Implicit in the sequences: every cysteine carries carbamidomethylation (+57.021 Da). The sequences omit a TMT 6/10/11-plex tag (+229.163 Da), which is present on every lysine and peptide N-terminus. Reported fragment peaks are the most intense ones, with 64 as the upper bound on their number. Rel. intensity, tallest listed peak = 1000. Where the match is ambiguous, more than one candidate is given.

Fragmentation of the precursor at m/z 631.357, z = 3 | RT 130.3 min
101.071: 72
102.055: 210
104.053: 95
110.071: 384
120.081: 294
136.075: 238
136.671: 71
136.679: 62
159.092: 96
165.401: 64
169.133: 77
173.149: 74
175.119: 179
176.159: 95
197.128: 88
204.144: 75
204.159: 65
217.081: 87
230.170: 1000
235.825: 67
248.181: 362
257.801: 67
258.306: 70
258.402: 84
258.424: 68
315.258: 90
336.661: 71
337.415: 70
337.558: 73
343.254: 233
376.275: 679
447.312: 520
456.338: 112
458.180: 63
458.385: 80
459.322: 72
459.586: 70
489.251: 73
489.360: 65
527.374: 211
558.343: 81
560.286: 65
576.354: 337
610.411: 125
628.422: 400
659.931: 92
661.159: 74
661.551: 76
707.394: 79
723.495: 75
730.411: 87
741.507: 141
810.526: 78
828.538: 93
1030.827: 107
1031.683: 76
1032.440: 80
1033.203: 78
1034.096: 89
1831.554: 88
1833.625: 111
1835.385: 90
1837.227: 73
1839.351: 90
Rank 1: ILATLSENNMEAK
Match probability: 99%
Modifications: only the fixed ones; Molecular formula: C76[13C]8H144N18[15N]2O26S; Cleavages seen: 10 of 12; Protein match: Large ribosomal subunit protein mL46 (Mrpl46, Q9EQI8); Position in protein: 189-201; Taxon: Mus musculus; Measured neutral mass: 1891.049 Da; Residues the ladder does not order: E7-N9
Peaks accounted for: 376.275: y1, 447.312: y2, 576.354: y3, 707.394: y4, 343.254: b1, 456.338: b2, 527.374: b3, 628.422: b4, 741.507: b5, 828.538: b6, 558.343: y3-H2O, 610.411: b4-H2O, 723.495: b5-H2O, 810.526: b6-H2O, 315.258: a1, 102.055: E immonium, 104.053: M immonium, 230.170: tag ion

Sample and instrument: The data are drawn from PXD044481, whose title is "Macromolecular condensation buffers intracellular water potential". Organism of origin: Mus musculus. Sample conditions: material: primary lung fibroblasts; tmt channels: control, hypoosmotic, hyperosmotic, low temperature, high temperature (duplicates) mixed in one run. The proteins underwent trypsin digestion. Spectra were recorded on Q Exactive using HCD fragmentation.